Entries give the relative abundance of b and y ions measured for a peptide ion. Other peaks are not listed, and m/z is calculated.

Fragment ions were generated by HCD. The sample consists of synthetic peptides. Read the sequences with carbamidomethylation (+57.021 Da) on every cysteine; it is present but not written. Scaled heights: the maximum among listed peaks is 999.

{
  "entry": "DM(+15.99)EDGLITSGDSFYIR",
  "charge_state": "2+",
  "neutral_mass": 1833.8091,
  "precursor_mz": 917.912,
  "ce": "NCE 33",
  "msms": [[175.119, 999, "y1"], [263.070, 170, "b2"], [288.203, 78, "y2"], [685.367, 195, "y5"], [944.447, 140, "y8"], [1045.495, 261, "y9"], [1158.579, 156, "y10"]]
}

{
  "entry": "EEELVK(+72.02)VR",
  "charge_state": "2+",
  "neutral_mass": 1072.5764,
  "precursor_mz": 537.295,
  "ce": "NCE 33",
  "msms": [[175.119, 213, "y1"], [259.092, 155, "b2"], [274.187, 235, "y2"], [287.190, 59, "y4^2"], [343.732, 17, "y5^2"], [388.135, 82, "b3"], [474.303, 986, "y3"], [501.219, 16, "b4"], [573.372, 999, "y4"], [600.288, 7, "b5"], [686.456, 513, "y5"], [815.499, 590, "y6"], [944.541, 32, "y7"]]
}

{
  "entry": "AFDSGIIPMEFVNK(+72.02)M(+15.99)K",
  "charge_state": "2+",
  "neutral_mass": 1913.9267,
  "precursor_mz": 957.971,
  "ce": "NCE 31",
  "msms": [[147.113, 166, "y1"], [219.113, 273, "b2"], [294.148, 54, "y2"], [334.140, 209, "b3"], [421.172, 31, "b4"], [478.193, 419, "b5"], [494.264, 212, "y3"], [591.277, 770, "b6"], [606.294, 89, "y9^2"], [608.307, 466, "y4"], [662.836, 75, "y10^2"], [704.361, 147, "b7"], [707.376, 57, "y5"], [854.444, 198, "y6"], [932.455, 44, "b9"], [983.487, 135, "y7"], [1114.527, 28, "y8"], [1211.580, 999, "y9"], [1324.664, 66, "y10"], [1621.793, 27, "b14"]]
}

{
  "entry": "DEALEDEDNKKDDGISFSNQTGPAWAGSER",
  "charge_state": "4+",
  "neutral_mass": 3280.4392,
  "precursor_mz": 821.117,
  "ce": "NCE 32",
  "msms": [[175.119, 197, "y1"], [245.077, 999, "b2"], [260.130, 13, "y5^2"], [304.162, 51, "y2"], [316.114, 908, "b3"], [353.169, 18, "y6^2"], [388.688, 5, "y7^2"], [391.194, 17, "y3"], [429.198, 308, "b4"], [437.214, 352, "y8^2"], [448.215, 560, "y4"], [465.725, 171, "y9^2"], [468.204, 13, "b12^3"], [516.249, 3, "y10^2"], [519.252, 848, "y5"], [558.241, 81, "b5"], [563.248, 11, "b15^3"], [580.278, 64, "y11^2"], [637.300, 12, "y12^2"], [644.289, 19, "b11^2"], [673.268, 74, "b6"], [701.802, 4, "b12^2"], [705.331, 638, "y6"], [708.331, 48, "y20^3"], [750.993, 12, "b20^3"], [754.350, 7, "y14^2"], [759.316, 41, "b13^2"], [776.369, 279, "y7"], [787.826, 7, "b14^2"], [802.310, 9, "b7"], [827.386, 9, "y23^3"], [836.033, 18, "b23^3"], [844.368, 34, "b15^2"], [873.421, 787, "y8"], [887.884, 48, "b16^2"], [917.337, 4, "b8"], [930.443, 846, "y9"], [940.432, 69, "y18^2"], [961.419, 45, "b17^2"], [964.425, 6, "b27^3"], [989.451, 8, "y27^3"], [993.436, 20, "b28^3"], [1004.935, 88, "b18^2"], [1031.380, 4, "b9"], [1031.490, 445, "y10"], [1036.450, 7, "b29^3"], [1061.956, 115, "b19^2"], [1125.985, 51, "b20^2"], [1159.475, 20, "b10"], [1176.509, 15, "b21^2"], [1183.062, 5, "y22^2"], [1205.020, 81, "b22^2"], [1273.592, 5, "y12"], [1287.570, 23, "b11"], [1289.065, 42, "b24^2"], [1402.597, 11, "b12"], [1417.623, 17, "b26^2"], [1517.624, 25, "b13"], [1594.724, 4, "y15"]]
}

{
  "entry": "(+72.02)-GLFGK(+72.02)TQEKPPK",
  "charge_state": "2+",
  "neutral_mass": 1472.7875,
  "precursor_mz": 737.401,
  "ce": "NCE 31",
  "msms": [[147.113, 274, "y1"], [243.134, 523, "b2"], [244.166, 464, "y2"], [341.218, 999, "y3"], [390.202, 220, "b3"], [447.224, 240, "b4"], [469.313, 122, "y4"], [514.293, 9, "y8^2"], [542.803, 96, "y9^2"], [598.356, 29, "y5"], [615.822, 56, "b10^2"], [616.338, 419, "y10^2"], [647.340, 161, "b5"], [664.348, 10, "b11^2"], [672.880, 6, "y11^2"], [726.414, 162, "y6"], [748.388, 42, "b6"], [827.462, 507, "y7"], [1005.489, 59, "b8"], [1027.578, 111, "y8"], [1084.600, 415, "y9"], [1230.636, 95, "b10"], [1231.668, 174, "y10"]]
}

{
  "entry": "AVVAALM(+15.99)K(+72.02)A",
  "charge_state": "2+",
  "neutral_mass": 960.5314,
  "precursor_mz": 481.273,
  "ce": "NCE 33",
  "msms": [[171.113, 999, "b2"], [270.181, 265, "b3"], [290.171, 606, "y2"], [341.218, 132, "b4"], [412.255, 103, "b5"], [437.206, 397, "y3"], [525.340, 36, "b6"], [550.291, 92, "y4"], [621.328, 43, "y5"]]
}

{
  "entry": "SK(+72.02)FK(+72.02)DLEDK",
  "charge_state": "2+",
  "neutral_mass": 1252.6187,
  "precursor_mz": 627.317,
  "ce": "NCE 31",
  "msms": [[147.113, 157, "y1"], [262.140, 307, "y2"], [288.155, 753, "b2"], [375.687, 3, "b5^2"], [391.182, 135, "y3"], [410.208, 2, "y6^2"], [435.224, 183, "b3"], [483.743, 46, "y7^2"], [504.266, 202, "y4"], [583.801, 100, "y8^2"], [619.293, 342, "y5"], [635.340, 36, "b4"], [750.367, 21, "b5"], [819.409, 335, "y6"], [863.451, 14, "b6"], [966.478, 999, "y7"], [992.494, 12, "b7"], [1166.594, 10, "y8"]]
}

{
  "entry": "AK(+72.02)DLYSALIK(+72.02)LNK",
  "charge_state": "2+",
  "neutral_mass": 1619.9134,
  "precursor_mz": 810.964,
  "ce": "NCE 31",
  "msms": [[147.113, 178, "y1"], [261.156, 88, "y2"], [374.240, 89, "y3"], [387.187, 999, "b3"], [500.271, 214, "b4"], [574.356, 107, "y4"], [663.335, 696, "b5"], [687.440, 375, "y5"], [800.524, 155, "y6"], [821.404, 34, "b7"], [871.561, 160, "y7"], [934.488, 17, "b8"], [958.593, 223, "y8"], [1121.656, 287, "y9"], [1234.741, 24, "y10"], [1349.767, 173, "y11"]]
}

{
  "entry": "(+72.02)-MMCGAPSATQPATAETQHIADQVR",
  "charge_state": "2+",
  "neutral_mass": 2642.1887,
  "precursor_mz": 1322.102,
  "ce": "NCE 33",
  "msms": [[175.119, 172, "y1"], [402.246, 529, "y3"], [517.273, 162, "y4"], [588.310, 475, "y5"], [701.394, 292, "y6"], [768.892, 108, "y14^2"], [838.453, 304, "y7"], [966.512, 119, "y8"], [1011.006, 192, "y19^2"], [1067.559, 285, "y9"], [1196.602, 171, "y10"], [1267.639, 245, "y11"], [1368.687, 166, "y12"], [1536.776, 999, "y14"], [1664.835, 133, "y15"], [1765.883, 105, "y16"]]
}